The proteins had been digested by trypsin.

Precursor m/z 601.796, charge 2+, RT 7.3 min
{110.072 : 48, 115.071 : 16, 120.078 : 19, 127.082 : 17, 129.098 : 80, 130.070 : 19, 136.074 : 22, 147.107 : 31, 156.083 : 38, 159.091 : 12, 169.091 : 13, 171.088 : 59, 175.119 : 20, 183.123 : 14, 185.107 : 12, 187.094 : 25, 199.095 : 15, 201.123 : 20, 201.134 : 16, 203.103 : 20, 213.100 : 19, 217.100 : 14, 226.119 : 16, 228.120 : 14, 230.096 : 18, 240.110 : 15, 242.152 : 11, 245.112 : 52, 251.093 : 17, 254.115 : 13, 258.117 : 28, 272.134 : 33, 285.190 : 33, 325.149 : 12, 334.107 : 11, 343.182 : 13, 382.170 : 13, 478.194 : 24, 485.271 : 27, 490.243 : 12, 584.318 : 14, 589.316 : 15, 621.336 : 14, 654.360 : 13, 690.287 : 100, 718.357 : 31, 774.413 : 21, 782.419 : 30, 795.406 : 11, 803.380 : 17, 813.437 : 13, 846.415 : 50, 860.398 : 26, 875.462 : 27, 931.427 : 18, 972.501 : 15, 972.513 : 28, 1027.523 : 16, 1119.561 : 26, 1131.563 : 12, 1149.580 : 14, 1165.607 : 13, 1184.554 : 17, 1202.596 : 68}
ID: EGAVQEVM(ox)APR
Conf.: fairly confident, 90%
PTMs: oxidation on M8; Chemical formula: C49H83N15O18S; Intensity explained: 14%; Bond coverage: 7 of 10; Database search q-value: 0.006
Peak identities: 846.42 y7; 718.36 y6; 782.42 y7-CH4SO; 860.40 b8; 175.12 y1; 931.43 b9; 589.32 y5; 654.36 y6-CH4SO; 490.24 y4